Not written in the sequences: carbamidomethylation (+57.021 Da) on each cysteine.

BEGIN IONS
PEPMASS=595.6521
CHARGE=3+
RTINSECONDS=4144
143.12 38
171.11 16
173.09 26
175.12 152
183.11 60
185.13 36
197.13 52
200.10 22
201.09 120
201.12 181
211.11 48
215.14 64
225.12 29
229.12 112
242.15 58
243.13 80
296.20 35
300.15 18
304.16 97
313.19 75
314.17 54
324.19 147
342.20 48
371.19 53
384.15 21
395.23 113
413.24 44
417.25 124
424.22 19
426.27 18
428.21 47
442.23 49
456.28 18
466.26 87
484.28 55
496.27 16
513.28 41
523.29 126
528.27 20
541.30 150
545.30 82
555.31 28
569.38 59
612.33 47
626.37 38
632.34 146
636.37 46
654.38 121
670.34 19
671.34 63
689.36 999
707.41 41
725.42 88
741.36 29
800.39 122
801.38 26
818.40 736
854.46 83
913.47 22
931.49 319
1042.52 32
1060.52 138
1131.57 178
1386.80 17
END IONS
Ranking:
- EVIAAGIAELEGSQLER, probability 99%
Chemical formula: C76H129N21O28; Calculated monoisotopic mass: 1783.9316 Da; Precursor mass error: +1.6 ppm; Source protein: Uncharacterized protein (SMACR_08133, A0A8S8ZDZ7); Protein's organism: Sordaria macrospora; Residues the ladder does not order: E1-V2
Peak annotations:
| m/z | ion |
|---|---|
| 689.36 | y6 |
| 818.40 | y7 |
| 931.49 | y8 |
| 201.12 | a2 |
| 1131.57 | y10 |
| 175.12 | y1 |
| 541.30 | b6 |
| 324.19 | b3-H2O |
| 632.34 | y5 |
| 1060.52 | y9 |
| 523.29 | b6-H2O |
| 417.25 | y3 |
| 800.39 | y7-H2O |
| 654.38 | b7 |
| 201.09 | internal AE |
| 395.23 | b4-H2O |
| 229.12 | b2 |
| 304.16 | y2 |
| 725.42 | b8 |
| 466.26 | b5-H2O |
| 854.46 | b9 |
| 545.30 | y4 |
| 243.13 | internal EL |
| 313.19 | internal IAAG |
| 215.14 | internal EL-CO |
| 671.34 | y6-H2O |
| 242.15 | internal QL |
| 484.28 | b5 |
| 314.17 | internal IAE |
| 371.19 | internal QLE |
| 342.20 | b3 |
| 211.11 | b2-H2O |
| 636.37 | b7-H2O |
| 413.24 | b4 |
| 707.41 | b8-H2O |
| 143.12 | internal GI-CO |
| 185.13 | internal IA |
| 1042.52 | y9-H2O |
| 225.12 | internal EL-H2O |
| 173.09 | internal AE-CO |
| 801.38 | y7-NH3 |
| 913.47 | y8-H2O |
| 200.10 | internal AAG |
| 528.27 | y4-NH3 |
| 456.28 | a5 |
| 300.15 | internal LEG |
| 171.11 | internal GI |

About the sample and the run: Sampled organism(s): Sordaria macrospora. Conditions of this sample: strain: R19027 (wild type); genotype: wild type; genome: PRJNA391581; material: mycelium; time: 7 days; medium: BMM liquid medium; method: trypsin digestion, pH 8. The protease used was trypsin.